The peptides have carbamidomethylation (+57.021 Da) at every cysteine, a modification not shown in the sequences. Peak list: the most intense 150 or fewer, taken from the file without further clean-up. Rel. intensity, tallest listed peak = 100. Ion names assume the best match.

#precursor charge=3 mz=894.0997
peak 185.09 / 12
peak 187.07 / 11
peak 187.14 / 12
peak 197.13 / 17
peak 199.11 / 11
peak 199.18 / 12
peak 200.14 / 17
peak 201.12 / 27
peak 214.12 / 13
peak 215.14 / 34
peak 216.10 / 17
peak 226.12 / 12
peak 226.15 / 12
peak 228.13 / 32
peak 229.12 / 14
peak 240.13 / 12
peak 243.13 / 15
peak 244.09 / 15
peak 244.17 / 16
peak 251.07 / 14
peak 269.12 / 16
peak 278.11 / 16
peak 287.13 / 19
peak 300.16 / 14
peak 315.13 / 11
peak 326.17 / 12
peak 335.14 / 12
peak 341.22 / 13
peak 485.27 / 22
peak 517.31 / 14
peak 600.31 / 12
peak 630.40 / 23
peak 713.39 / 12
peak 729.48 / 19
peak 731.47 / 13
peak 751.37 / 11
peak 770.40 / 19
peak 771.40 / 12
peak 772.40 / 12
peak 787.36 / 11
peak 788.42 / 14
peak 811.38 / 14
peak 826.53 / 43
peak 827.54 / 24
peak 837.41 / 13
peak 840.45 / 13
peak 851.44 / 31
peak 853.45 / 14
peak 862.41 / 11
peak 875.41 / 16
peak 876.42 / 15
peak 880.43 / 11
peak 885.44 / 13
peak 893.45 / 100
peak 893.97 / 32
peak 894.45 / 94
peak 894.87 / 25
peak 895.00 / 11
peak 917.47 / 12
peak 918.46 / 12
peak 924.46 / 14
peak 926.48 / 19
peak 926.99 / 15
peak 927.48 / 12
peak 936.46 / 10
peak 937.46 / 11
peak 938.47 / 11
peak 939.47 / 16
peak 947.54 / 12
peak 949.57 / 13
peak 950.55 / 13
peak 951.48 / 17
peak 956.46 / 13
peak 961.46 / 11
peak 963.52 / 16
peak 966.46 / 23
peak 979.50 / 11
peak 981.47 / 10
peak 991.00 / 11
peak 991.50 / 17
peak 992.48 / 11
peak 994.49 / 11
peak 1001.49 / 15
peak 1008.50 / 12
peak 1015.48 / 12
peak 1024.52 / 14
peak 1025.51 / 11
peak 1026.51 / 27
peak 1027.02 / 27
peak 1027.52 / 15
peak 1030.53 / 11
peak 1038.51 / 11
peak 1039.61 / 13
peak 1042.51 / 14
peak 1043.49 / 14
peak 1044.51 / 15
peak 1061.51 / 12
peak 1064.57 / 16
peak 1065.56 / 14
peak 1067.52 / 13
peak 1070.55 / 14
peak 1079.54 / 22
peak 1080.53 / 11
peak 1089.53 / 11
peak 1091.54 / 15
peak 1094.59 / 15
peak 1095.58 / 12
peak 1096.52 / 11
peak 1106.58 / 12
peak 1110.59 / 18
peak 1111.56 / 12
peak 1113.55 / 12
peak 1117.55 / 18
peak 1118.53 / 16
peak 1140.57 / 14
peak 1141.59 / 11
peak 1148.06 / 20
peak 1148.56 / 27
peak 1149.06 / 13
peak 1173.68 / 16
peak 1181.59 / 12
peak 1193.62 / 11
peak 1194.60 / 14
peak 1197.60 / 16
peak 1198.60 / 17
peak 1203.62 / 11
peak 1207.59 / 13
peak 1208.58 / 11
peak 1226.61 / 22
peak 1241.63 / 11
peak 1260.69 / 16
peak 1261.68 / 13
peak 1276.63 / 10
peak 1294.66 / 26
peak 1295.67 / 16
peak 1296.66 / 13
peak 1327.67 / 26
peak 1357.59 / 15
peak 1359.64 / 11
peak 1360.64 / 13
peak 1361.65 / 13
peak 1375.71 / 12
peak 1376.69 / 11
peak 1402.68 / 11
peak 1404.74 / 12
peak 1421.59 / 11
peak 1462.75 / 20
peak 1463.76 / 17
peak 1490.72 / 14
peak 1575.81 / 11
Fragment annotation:
  244.17 y2
  341.22 y3
  485.27 y5
  600.31 y6
  713.39 y7
  963.52 y9
  1173.68 y11
  1260.69 y12
  1375.71 y13
  1462.75 y14
  788.42 y15 2+
  926.48 y17 2+
  991.00 y18 2+
  1026.51 y19 2+
  1148.06 y21 2+
  1197.60 y22 2+
  287.13 b3
  226.15 y2-H2O
  917.47 y17-H2O 2+
  269.12 b3-H2O
  1089.53 b20-H2O 2+
  991.50 y18 2+ iso1
  1027.02 y19 2+ iso1
  1027.52 y19 2+ iso2
  1148.56 y21 2+ iso1
  1149.06 y21 2+ iso2
  1463.76 y14 iso1
Proposed peptides:
1. ASQVNEAEFELSDSPLHLLDSGPPK (probable, 90%)
Precursor mass error: -9.5 ppm | Backbone bonds with an ion: 16 of 24 | Peptide ends: one end was not made by the enzyme

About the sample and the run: The sample derives from Pocillopora acuta. Protease used: trypsin. Fragmentation: HCD; instrument: Q Exactive HF.